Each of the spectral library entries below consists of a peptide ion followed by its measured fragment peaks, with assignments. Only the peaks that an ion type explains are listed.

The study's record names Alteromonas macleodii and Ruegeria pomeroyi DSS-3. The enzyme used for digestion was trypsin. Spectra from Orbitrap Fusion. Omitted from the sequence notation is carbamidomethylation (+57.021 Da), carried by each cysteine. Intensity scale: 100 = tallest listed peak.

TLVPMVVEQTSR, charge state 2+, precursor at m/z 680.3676
[
175.119 (rel. 4) y1
187.144 (rel. 60) a2
197.128 (rel. 2) b2-H2O
201.105 (rel. 22) internal-PM-CO
203.121 (rel. 2) internal-MV-CO
215.139 (rel. 78) b2
229.100 (rel. 30) internal-PM
231.116 (rel. 1) internal-MV
262.150 (rel. 2) y2
314.207 (rel. 6) b3
328.168 (rel. 17) internal-VPM
363.197 (rel. 3) y3
427.237 (rel. 4) internal-VPMV
474.231 (rel. 1) y4-NH3
491.257 (rel. 10) y4
523.768 (rel. 23) y9++
556.279 (rel. 2) internal-PMVVE
573.302 (rel. 2) y10++
602.287 (rel. 1) y5-H2O
620.299 (rel. 15) y5
684.335 (rel. 1) internal-PMVVEQ
719.366 (rel. 31) y6
818.435 (rel. 37) y7
949.475 (rel. 19) y8
1028.517 (rel. 2) y9-H2O
1029.507 (rel. 3) y9-NH3
1046.528 (rel. 100) y9
1145.595 (rel. 7) y10
]
Posterior probability: 99%

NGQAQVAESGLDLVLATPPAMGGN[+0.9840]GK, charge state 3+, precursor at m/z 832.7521
[
185.128 (rel. 9) internal-LA
187.108 (rel. 10) y2-NH3
204.134 (rel. 11) y2
283.103 (rel. 13) b3-NH3
300.130 (rel. 19) b3
342.203 (rel. 20) internal-LDL
371.166 (rel. 9) b4
373.171 (rel. 14) internal-SGLD
415.195 (rel. 20) y9++
433.205 (rel. 12) y5
499.230 (rel. 8) b5
564.245 (rel. 14) y6
581.270 (rel. 9) b6-NH3
598.294 (rel. 22) b6
635.285 (rel. 8) y7
732.326 (rel. 19) y8
798.369 (rel. 10) b8
829.387 (rel. 100) y9
930.435 (rel. 29) y10
1001.473 (rel. 15) y11
1096.550 (rel. 10) y12-H2O
1114.559 (rel. 14) y12
1170.537 (rel. 34) b12
1283.626 (rel. 11) b13
]
Posterior probability: 95%